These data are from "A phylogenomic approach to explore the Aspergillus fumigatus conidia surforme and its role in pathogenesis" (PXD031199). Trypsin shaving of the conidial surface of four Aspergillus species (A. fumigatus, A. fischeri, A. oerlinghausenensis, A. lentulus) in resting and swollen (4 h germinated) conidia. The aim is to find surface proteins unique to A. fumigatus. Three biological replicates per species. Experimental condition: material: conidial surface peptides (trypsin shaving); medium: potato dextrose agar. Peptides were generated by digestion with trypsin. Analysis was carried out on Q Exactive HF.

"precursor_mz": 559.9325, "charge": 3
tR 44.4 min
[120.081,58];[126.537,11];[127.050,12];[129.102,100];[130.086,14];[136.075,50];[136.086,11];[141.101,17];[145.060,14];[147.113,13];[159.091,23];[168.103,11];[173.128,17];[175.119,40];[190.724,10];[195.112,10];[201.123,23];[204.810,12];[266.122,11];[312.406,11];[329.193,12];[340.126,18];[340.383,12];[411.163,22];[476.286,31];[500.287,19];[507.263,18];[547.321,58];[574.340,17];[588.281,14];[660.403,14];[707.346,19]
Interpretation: SDHAFSGNDSLATLSR, 90%
Modifications: none; Calculated monoisotopic mass: 1676.7754 Da; Backbone bonds with an ion: 6 of 15; Observed mass: 1676.776 Da; Stretches of unproven order: S1-H3, F5-S10, T13-S15
What each peak is: 175.12 = y1, 476.29 = y4, 547.32 = y5, 660.40 = y6, 340.13 = b3, 411.16 = b4, 120.08 = F immonium